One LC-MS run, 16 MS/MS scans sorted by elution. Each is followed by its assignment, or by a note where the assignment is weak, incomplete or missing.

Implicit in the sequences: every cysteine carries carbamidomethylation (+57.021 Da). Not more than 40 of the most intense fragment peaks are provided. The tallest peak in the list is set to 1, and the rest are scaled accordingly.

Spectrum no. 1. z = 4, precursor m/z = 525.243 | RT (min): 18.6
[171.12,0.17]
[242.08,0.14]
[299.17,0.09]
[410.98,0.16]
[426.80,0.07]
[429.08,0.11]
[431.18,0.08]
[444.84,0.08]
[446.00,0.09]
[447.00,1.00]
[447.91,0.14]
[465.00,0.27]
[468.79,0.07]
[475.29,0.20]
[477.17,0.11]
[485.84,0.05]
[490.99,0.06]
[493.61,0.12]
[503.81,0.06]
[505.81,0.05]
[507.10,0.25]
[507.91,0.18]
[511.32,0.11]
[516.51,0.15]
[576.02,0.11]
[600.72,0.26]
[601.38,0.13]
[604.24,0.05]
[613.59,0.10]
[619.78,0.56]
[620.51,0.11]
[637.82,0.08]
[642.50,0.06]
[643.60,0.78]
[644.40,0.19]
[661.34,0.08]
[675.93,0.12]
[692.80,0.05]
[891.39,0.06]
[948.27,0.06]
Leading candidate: GP(ox)AGPQGP(ox)RGDKGETGEQGDR, tentative, 45%; GP(ox)AGP(ox)QGPRGDKGETGEQGDR, speculative, 25%
Same sequence; the site is what is uncertain.
What each peak is, assuming the first:
m/z 475.29: y4+
m/z 661.34: y6+
m/z 891.39: y8+
m/z 948.27: y9+
m/z 600.72: y17+++
m/z 619.78: y18+++
m/z 643.60: y19+++
m/z 171.12: b2+
m/z 242.08: b3+
m/z 299.17: b4+
m/z 576.02: b12++

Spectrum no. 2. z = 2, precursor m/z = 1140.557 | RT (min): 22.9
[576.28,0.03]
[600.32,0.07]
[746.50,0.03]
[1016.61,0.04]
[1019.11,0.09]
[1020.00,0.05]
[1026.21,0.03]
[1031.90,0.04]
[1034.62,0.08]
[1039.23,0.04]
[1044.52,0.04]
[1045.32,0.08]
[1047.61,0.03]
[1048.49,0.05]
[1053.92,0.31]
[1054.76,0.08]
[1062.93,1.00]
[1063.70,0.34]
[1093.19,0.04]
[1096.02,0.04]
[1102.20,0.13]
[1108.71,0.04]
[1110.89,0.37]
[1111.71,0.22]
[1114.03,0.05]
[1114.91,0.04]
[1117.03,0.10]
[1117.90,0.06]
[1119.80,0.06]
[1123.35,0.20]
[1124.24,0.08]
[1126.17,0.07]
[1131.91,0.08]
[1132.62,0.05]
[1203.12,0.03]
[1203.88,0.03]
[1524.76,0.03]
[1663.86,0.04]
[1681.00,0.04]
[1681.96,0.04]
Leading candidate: RGSP(ox)GEAGSAGPAGPP(ox)GLRGSP(ox)GSR, speculative, 35%
What each peak is:
m/z 576.28: y6+
m/z 1681.00: y19+
m/z 1062.93: y24++
m/z 600.32: b6+
m/z 1663.86: y19-NH3+
m/z 1053.92: b24++ or y24-H2O++
m/z 1131.91: p-H2O++
m/z 1681.96: y19+ M+1

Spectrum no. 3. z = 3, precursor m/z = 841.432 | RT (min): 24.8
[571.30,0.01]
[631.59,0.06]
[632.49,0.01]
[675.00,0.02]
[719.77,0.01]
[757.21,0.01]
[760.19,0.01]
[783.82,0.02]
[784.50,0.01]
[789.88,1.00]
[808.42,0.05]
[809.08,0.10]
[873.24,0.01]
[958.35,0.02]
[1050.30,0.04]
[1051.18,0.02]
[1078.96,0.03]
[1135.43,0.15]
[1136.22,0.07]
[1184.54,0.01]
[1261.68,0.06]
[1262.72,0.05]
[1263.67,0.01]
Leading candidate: VGPP(ox)GPSGNAGPP(ox)GPP(ox)GPVGKEGGKGPR, speculative, 30%
What each peak is:
m/z 1050.30: y23++
m/z 1078.96: y24++
m/z 1135.43: y25++
m/z 789.88: y26+++

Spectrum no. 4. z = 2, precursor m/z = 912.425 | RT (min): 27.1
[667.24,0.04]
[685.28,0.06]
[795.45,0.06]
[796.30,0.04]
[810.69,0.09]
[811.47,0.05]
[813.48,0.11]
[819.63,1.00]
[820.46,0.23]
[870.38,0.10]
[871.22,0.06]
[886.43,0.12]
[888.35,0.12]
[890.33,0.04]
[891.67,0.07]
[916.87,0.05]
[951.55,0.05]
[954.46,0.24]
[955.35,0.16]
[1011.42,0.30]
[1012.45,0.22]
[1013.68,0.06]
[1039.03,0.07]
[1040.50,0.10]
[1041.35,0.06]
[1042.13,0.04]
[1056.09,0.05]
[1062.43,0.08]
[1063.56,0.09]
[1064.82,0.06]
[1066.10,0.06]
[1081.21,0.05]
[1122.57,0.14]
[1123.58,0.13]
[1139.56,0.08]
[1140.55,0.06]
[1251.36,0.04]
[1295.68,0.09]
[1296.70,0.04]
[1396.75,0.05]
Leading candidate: GEP(ox)GATGVQGPP(ox)GPAGEEGK, speculative, 35%
What each peak is:
m/z 954.46: y10+
m/z 1011.42: y11+
m/z 1139.56: y12+
m/z 1295.68: y14+
m/z 1396.75: y15+
m/z 819.63: y18++
m/z 685.28: b8+
m/z 813.48: b9+
m/z 870.38: b10+
m/z 1122.57: y12-NH3+
m/z 667.24: b8-H2O+
m/z 795.45: b9-H2O+
m/z 1062.43: b12-H2O+
m/z 1063.56: b12-NH3+
m/z 871.22: b10+ M+1
m/z 955.35: y10+ M+1
m/z 1012.45: y11+ M+1
m/z 1140.55: y12+ M+1
m/z 1296.70: y14+ M+1

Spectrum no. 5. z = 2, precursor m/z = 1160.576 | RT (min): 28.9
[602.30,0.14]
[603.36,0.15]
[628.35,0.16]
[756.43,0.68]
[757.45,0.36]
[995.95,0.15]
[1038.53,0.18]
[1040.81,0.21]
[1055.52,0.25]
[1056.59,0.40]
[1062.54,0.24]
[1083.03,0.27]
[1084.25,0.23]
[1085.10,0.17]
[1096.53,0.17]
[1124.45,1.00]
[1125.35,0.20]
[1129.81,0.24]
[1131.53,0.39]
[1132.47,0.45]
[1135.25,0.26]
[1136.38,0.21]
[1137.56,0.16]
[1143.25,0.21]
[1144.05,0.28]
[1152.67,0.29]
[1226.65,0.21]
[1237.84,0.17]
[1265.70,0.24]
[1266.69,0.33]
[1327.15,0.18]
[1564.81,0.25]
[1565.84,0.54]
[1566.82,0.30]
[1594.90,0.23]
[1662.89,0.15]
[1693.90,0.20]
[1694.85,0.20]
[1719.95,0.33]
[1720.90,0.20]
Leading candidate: GPSGFRGPAGPNGIP(ox)GEKGPP(ox)GER, speculative, 35%
What each peak is:
m/z 628.35: y6+
m/z 1055.52: y10+
m/z 1132.47: y23++
m/z 602.30: b6+
m/z 1152.67: b13+
m/z 1265.70: b14+
m/z 1038.53: y10-NH3+
m/z 756.43: y7+ or b8+
m/z 1564.81: y16+ or b17+

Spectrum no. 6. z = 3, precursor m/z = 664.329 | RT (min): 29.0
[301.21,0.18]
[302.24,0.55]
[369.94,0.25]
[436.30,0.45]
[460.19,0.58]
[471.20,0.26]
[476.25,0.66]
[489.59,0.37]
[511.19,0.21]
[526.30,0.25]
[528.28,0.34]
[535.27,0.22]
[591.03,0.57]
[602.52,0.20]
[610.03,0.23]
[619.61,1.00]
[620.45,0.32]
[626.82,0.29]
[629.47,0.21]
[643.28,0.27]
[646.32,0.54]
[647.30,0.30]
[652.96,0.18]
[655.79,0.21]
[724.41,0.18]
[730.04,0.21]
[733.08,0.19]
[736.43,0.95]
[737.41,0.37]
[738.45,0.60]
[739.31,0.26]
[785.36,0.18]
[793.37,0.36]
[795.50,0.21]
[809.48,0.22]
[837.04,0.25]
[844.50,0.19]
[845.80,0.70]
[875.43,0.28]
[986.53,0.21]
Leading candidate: NGDRGETGPAGP(ox)AGPIGPAGAR, speculative, 25%; NGDRGETGP(ox)AGPAGPIGPAGAR, speculative, 10%
Same sequence; the site is what is uncertain.
What each peak is, assuming the first:
m/z 471.20: y5+
m/z 528.28: y6+
m/z 738.45: y8+
m/z 369.94: y8++
m/z 795.50: y9+
m/z 809.48: b18++
m/z 511.19: y6-NH3+
m/z 739.31: y8+ M+1

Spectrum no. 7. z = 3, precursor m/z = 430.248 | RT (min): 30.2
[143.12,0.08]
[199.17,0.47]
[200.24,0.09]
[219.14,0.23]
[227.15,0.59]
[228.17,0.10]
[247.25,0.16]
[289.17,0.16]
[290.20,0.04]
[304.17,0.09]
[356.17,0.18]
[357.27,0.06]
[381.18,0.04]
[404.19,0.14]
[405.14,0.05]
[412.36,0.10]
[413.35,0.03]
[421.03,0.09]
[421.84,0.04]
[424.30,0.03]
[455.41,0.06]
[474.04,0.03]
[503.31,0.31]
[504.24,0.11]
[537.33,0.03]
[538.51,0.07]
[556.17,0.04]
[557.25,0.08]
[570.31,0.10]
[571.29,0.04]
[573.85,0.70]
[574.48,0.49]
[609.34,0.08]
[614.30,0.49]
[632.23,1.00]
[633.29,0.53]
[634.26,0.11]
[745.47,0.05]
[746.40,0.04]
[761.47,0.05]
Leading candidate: AAAENEFVGLK(+6)K(+6), tentative, 50%
What each peak is:
m/z 474.04: y8++
m/z 573.85: y10++
m/z 609.34: y11++
m/z 143.12: b2+
m/z 424.30: p-H2O+++

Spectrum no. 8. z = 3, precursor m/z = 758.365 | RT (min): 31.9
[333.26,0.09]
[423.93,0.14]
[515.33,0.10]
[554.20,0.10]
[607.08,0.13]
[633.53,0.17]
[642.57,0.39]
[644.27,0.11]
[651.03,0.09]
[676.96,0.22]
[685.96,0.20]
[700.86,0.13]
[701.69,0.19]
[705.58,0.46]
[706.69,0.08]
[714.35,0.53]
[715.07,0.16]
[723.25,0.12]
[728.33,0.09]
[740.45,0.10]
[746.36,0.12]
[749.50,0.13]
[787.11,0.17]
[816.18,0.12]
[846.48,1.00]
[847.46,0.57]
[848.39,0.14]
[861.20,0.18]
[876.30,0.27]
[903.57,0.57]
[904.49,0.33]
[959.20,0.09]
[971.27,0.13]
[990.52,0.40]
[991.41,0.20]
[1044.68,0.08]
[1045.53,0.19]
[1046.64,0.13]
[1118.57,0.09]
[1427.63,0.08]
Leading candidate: GDQGPVGRTGETGASGPP(ox)GFVGEK, speculative, 35%
What each peak is:
m/z 333.26: y3+
m/z 749.50: y7+
m/z 846.48: y8+
m/z 423.93: y8++
m/z 903.57: y9+
m/z 990.52: y10+
m/z 1118.57: y12+
m/z 554.20: b6+
m/z 607.08: b13++
m/z 642.57: b14++
m/z 685.96: b15++
m/z 1427.63: b16+
m/z 714.35: b16++
m/z 971.27: b21++
m/z 1044.68: y11-NH3+
m/z 676.96: b15-H2O++
m/z 705.58: b16-H2O++
m/z 633.53: b14-H2O++ or y20-H2O+++
m/z 847.46: y8+ M+1
m/z 904.49: y9+ M+1
m/z 991.41: y10+ M+1

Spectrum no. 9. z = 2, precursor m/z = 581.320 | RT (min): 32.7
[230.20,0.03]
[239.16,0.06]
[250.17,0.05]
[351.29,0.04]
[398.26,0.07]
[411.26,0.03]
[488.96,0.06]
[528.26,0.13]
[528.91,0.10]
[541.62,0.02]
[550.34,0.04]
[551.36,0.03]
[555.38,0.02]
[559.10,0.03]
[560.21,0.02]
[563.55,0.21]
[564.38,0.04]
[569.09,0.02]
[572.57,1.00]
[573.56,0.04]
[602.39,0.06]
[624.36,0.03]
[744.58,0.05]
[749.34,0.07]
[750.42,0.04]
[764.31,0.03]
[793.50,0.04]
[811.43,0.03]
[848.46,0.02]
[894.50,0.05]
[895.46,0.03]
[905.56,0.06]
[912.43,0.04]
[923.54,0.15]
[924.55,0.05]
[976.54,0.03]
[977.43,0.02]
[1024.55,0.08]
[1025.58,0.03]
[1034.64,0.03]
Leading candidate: HTSSWLVTPK(+6), firm, 99%
Monoisotopic mass: 1160.6285 Da
Matched intensity: 65%
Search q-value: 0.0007
What each peak is:
m/z 250.17: y2+
m/z 351.29: y3+
m/z 563.55: y5+
m/z 923.54: y8+
m/z 1024.55: y9+
m/z 239.16: b2+
m/z 811.43: b7+
m/z 912.43: b8+
m/z 905.56: y8-H2O+
m/z 793.50: b7-H2O+
m/z 894.50: b8-H2O+
m/z 572.57: p-H2O++
m/z 564.38: y5+ M+1
m/z 895.46: b8-H2O+ M+1
m/z 924.55: y8+ M+1
m/z 1025.58: y9+ M+1

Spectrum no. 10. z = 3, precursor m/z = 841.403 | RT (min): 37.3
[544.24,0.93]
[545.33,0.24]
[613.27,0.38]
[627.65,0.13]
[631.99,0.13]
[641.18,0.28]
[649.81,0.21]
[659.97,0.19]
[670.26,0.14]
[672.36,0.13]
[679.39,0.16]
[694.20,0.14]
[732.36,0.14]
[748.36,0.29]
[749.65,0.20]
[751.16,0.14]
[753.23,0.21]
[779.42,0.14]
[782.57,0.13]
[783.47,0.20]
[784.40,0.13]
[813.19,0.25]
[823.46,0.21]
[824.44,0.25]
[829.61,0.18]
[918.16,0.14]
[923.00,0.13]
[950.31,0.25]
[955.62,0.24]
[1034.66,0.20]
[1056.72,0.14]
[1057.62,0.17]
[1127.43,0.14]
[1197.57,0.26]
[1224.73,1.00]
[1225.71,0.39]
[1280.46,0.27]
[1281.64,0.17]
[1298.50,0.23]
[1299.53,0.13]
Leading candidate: DNGDGTHTVHYTPATDGPYTVAVK(+6), good, 90%
Monoisotopic mass: 2521.1817 Da
Matched intensity: 40%
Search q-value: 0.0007
Source protein: Filamin-C (Flnc, Q8VHX6)
Protein positions: 1496-1519
What each peak is:
m/z 783.47: y7+
m/z 955.62: y9+
m/z 1056.72: y10+
m/z 1224.73: y12+
m/z 1034.66: b10+
m/z 1197.57: b11+
m/z 1298.50: b12+
m/z 649.81: b12++
m/z 823.46: y8-NH3+
m/z 679.39: b7-H2O+
m/z 613.27: y12++ or b18+++
m/z 1225.71: y12+ M+1
m/z 1299.53: b12+ M+1

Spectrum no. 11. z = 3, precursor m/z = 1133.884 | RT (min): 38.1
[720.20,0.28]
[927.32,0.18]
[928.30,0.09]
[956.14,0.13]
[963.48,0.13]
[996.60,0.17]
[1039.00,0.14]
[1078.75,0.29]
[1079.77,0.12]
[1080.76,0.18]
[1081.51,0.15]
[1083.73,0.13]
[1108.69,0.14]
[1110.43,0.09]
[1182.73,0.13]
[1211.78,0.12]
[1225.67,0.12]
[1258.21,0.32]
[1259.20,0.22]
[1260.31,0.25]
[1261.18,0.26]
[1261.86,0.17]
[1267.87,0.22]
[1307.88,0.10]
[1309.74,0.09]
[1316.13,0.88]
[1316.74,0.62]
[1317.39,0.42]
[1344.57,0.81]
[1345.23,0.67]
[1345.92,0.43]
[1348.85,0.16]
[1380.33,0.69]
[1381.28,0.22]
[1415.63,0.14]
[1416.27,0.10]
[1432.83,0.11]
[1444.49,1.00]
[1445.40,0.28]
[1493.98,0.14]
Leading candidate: not identified

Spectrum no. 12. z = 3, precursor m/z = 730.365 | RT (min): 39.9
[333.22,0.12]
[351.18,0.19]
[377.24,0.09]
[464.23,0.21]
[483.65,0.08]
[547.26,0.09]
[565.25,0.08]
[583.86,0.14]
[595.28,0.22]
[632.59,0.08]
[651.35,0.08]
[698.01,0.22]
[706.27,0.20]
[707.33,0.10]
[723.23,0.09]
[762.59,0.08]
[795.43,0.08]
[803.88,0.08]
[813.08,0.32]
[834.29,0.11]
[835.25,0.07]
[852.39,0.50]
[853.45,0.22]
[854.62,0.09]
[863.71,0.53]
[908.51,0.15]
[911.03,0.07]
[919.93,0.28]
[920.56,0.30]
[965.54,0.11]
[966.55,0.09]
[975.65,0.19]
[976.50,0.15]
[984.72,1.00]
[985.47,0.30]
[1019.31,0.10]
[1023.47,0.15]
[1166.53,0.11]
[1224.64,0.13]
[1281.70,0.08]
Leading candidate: SK(+6)ELTTEIDSNIEQMSSHK(+6), firm, 99%
Monoisotopic mass: 2188.0720 Da
Matched intensity: 84%
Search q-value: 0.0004
Source protein: Keratin, type I cytoskeletal 10 (Krt10, P02535)
Protein positions: 342-360
What each peak is:
m/z 377.24: y3+
m/z 595.28: y5+
m/z 723.23: y6+
m/z 852.39: y7+
m/z 965.54: y8+
m/z 483.65: y8++
m/z 1166.53: y10+
m/z 583.86: y10++
m/z 1281.70: y11+
m/z 698.01: y12++
m/z 762.59: y13++
m/z 813.08: y14++
m/z 919.93: y16++
m/z 984.72: y17++
m/z 351.18: b3+
m/z 565.25: b5+
m/z 795.43: b7+
m/z 908.51: b8+
m/z 1023.47: b9+
m/z 1224.64: b11+
m/z 1019.31: b18++
m/z 706.27: y6-NH3+
m/z 834.29: y7-H2O+
m/z 803.88: y14-H2O++
m/z 911.03: y16-H2O++
m/z 975.65: y17-H2O++
m/z 333.22: b3-H2O+
m/z 464.23: y4+ or b4+
m/z 863.71: y15++ or b15++
m/z 707.33: y6-NH3+ M+1
m/z 835.25: y7-H2O+ M+1
m/z 853.45: y7+ M+1

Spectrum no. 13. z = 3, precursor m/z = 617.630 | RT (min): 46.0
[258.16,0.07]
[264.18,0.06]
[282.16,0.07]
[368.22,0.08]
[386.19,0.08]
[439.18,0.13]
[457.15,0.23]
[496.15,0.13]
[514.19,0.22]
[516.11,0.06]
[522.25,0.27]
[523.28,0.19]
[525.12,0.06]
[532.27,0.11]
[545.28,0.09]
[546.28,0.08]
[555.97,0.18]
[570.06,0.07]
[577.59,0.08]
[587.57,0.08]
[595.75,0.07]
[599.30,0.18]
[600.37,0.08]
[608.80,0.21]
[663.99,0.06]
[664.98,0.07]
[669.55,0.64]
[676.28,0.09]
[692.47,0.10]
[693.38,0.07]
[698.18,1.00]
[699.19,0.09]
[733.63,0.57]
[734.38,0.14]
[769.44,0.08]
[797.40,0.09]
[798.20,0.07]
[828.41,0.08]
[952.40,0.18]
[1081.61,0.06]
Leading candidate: GEAGAAGP(ox)SGPAGPRGSPGER, speculative, 15%; GEAGAAGPSGPAGPRGSP(ox)GER, speculative, 15%
Same sequence; the site is what is uncertain.
What each peak is, assuming the first:
m/z 545.28: y5+
m/z 669.55: y14++
m/z 698.18: y15++
m/z 733.63: y16++
m/z 797.40: y18++
m/z 555.97: y19+++
m/z 258.16: b3+
m/z 457.15: b6+
m/z 514.19: b7+
m/z 368.22: b5-H2O+
m/z 439.18: b6-H2O+
m/z 496.15: b7-H2O+
m/z 386.19: b5+ or b10++

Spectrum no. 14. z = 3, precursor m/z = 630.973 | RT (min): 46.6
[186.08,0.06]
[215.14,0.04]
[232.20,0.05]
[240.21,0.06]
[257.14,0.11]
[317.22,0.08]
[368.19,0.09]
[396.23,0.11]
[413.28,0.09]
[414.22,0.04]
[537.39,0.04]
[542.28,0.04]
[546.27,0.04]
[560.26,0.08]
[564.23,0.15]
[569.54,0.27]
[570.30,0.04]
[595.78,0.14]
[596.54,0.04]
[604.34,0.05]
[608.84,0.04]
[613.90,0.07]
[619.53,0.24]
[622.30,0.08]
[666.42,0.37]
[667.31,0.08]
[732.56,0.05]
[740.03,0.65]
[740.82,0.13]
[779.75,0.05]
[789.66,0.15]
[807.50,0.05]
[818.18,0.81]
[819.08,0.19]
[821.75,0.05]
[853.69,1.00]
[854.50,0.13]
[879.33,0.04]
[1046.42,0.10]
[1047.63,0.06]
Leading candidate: GQAGVM(ox)GFP(ox)GPKGTAGEP(ox)GK, speculative, 35%
What each peak is:
m/z 317.22: y3+
m/z 564.23: y12++
m/z 666.42: y14++
m/z 740.03: y15++
m/z 789.66: y16++
m/z 818.18: y17++
m/z 853.69: y18++
m/z 569.54: y18+++
m/z 186.08: b2+
m/z 257.14: b3+
m/z 413.28: b5+
m/z 560.26: b6+
m/z 608.84: b13++
m/z 240.21: b3-NH3+
m/z 396.23: b5-NH3+
m/z 542.28: b6-H2O+

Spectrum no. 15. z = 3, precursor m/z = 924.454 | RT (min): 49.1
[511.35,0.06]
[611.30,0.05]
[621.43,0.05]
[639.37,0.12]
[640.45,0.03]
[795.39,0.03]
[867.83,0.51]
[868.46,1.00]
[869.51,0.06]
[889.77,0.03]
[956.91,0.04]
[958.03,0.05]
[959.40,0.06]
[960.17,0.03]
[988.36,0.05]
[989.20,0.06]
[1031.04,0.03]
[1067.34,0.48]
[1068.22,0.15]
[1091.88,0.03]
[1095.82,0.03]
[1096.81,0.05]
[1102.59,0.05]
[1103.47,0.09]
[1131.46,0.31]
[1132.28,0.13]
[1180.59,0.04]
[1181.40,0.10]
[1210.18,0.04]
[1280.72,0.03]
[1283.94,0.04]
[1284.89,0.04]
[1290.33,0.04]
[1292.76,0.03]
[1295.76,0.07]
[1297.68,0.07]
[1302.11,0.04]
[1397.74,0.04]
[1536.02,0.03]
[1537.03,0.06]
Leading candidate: GIP(ox)GAVGAP(ox)GPAGASGDRGEAGAAGPSGPAGPR, speculative, 35%
What each peak is:
m/z 795.39: y9+
m/z 1067.34: y25++
m/z 1102.59: y26++
m/z 1131.46: y27++
m/z 1180.59: y28++
m/z 867.83: y31+++
m/z 511.35: b6+
m/z 639.37: b8+
m/z 989.20: b24++
m/z 621.43: b8-H2O+
m/z 959.40: b12-H2O+
m/z 640.45: b8+ M+1

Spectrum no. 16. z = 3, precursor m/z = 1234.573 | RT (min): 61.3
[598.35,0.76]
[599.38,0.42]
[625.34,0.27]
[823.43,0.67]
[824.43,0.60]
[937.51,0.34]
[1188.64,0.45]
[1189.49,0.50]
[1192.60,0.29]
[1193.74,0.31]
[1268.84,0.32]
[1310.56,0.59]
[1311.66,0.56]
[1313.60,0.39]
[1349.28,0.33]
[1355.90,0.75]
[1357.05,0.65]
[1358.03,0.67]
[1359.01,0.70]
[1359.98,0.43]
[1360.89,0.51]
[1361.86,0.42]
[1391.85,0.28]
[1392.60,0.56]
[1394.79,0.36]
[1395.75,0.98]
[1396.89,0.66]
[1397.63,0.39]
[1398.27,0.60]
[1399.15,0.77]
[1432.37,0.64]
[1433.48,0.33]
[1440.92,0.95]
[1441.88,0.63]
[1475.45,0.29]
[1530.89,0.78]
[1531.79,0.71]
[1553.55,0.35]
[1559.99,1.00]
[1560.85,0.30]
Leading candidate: TGDSGPAGPP(ox)GP(ox)P(ox)GPP(ox)GPPGPPSGGYDFSFLPQPPQEK, speculative, 10%; TGDSGPAGPP(ox)GP(ox)P(ox)GPPGPP(ox)GPPSGGYDFSFLPQPPQEK, speculative, 10%; TGDSGPAGPP(ox)GPP(ox)GPPGP(ox)P(ox)GPPSGGYDFSFLPQPPQEK, speculative, 5%
Same sequence; the site is what is uncertain.
What each peak is, assuming the first:
m/z 598.35: y5+
m/z 823.43: y7+
m/z 1192.60: b27++
m/z 1310.56: b29++
m/z 625.34: b8-H2O+

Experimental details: Sampled organism(s): Mus musculus. Cleaved with trypsin. Fragmentation mode: CID. Fragment tolerance: 0.5 m/z.